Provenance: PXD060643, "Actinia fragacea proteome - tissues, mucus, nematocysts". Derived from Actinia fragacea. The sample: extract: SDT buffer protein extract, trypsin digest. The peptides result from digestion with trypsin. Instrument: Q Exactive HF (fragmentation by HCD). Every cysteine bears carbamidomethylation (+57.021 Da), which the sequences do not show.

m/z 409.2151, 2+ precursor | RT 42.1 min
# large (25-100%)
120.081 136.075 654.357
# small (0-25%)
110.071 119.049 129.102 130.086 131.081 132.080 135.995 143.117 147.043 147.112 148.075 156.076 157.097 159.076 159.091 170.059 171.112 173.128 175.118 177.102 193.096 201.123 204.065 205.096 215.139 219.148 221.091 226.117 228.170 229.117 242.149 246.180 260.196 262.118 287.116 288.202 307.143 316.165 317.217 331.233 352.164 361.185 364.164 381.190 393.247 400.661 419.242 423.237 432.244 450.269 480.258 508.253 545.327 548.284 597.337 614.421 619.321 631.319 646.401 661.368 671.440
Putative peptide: YGFGFVK
Posterior probability: 99%
Modifications: none
Elemental formula: C42H56N8O9
Theoretical neutral mass: 816.4170 Da
Precursor error: -1.7 ppm
Share of listed intensity explained: 67%
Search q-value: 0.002
Protein match: Voltage-dependent anion-selective channel protein 2-like (LOC116298539, A0A6P8ICS7)
Protein positions: 23-29
Cleavage: one end was not made by the enzyme
Residues the ladder does not order: none
Explained peaks: 147.112 y1 | 246.180 y2 | 393.247 y3 | 450.269 y4 | 597.337 y5 | 654.357 y6 | 221.091 b2 | 129.102 y1-18 | 130.086 y1-17 | 228.170 y2-18 | 193.096 a2 | 177.102 internal-GF-28 | 205.096 internal-GF | 262.118 internal-GFG | 352.164 internal-FGF | 120.081 imm(F) | 136.075 imm(Y)